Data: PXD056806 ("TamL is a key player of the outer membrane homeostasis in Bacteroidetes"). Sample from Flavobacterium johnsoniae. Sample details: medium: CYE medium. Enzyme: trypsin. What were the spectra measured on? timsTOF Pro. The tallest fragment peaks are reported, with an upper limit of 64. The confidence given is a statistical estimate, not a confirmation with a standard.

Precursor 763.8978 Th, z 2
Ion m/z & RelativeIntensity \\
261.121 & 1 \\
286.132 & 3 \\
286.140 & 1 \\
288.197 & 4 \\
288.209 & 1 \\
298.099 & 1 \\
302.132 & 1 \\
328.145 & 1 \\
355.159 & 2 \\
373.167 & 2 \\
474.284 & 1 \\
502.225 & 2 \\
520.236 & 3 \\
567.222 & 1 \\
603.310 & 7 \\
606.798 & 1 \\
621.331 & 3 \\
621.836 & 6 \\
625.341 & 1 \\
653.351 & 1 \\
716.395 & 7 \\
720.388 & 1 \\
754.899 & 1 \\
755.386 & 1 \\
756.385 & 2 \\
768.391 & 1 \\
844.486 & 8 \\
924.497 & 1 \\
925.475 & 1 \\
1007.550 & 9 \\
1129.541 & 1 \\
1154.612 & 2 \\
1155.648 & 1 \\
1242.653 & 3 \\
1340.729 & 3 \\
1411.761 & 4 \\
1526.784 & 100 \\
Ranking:
- DAVSFYKIEGELR - high
Precursor mass error: +2.2 ppm
Explained intensity: 82%
Backbone bonds with an ion: 8 of 12
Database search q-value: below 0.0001
From protein: Small ribosomal subunit protein uS13 (rpsM, A5FN18)
Neutral mass: 1525.781 Da
Stretches of unproven order: E9-R13
Assignments: 286.140 b3, 355.159 b4-H2O, 373.167 b4, 502.225 b5-H2O, 520.236 b5, 603.310 y5, 621.331 y10++, 716.395 y6, 754.899 precursor-H2O++, 755.386 precursor-NH3++, 844.486 y7, 924.497 b8, 1007.550 y8, 1154.612 y9, 1340.729 y11, 1411.761 y12, 1526.784 precursor